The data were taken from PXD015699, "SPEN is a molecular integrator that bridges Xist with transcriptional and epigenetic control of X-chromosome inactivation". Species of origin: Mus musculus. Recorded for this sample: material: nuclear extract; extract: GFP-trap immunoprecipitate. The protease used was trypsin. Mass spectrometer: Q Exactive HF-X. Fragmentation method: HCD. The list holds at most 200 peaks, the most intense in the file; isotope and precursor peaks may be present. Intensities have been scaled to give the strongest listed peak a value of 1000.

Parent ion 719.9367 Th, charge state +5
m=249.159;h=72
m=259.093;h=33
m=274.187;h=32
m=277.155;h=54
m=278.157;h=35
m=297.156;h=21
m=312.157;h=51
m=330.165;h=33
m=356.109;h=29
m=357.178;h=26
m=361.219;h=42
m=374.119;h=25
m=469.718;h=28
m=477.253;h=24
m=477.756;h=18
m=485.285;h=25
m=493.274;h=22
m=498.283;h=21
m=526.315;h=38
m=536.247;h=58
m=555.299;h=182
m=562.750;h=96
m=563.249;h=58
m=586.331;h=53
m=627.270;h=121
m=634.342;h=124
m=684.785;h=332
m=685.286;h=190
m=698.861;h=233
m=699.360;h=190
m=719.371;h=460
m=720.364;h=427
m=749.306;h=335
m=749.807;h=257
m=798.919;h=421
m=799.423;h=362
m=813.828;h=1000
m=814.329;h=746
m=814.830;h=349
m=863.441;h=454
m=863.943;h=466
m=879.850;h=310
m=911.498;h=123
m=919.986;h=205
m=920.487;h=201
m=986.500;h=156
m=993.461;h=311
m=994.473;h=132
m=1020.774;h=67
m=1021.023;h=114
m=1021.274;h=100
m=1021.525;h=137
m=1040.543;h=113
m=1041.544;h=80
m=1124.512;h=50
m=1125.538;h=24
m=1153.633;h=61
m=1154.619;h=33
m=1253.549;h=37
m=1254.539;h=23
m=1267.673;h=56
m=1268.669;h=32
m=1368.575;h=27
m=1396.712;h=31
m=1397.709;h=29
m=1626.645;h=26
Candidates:
* HVERATEDGEEDEEMIESIENLEDLKGHSVR [almost certain]
Modifications: none; Mass error: +2.5 ppm; Bond coverage: 18 of 30; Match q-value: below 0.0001; Measured neutral mass: 3594.647 Da; Residues whose order the peaks leave open: H1-D8, G9-E10, S18-I19, D24-K26, V30-R31
Fragment annotation:
mz,ion
259.09,internal-EE
274.19,y2
312.16,internal-IES-H2O
330.17,internal-IES
356.11,internal-EED-H2O
357.18,internal-IEN
361.22,y3
374.12,internal-EED
469.72,b8(2+)
498.28,y4
555.30,y5
562.75,b10(2+)
563.25,b10(2+)+i
627.27,b11(2+)
634.34,y11(2+)
684.79,b12(2+)
685.29,b12(2+)+i
698.86,y12(2+)
699.36,y12(2+)+i
749.31,b13(2+)
749.81,b13(2+)+i
798.92,y14(2+)
799.42,y14(2+)+i
813.83,b14(2+)
814.33,b14(2+)+i
814.83,b14(2+)+2i
863.44,y15(2+)
863.94,y15(2+)+i
911.50,y8
919.99,y16(2+)
920.49,y16(2+)+i
1040.54,y9
1041.54,y9+i
1153.63,y10
1253.55,b11
1267.67,y11
1268.67,y11+i
1368.58,b12
1396.71,y12
1397.71,y12+i
1626.65,b14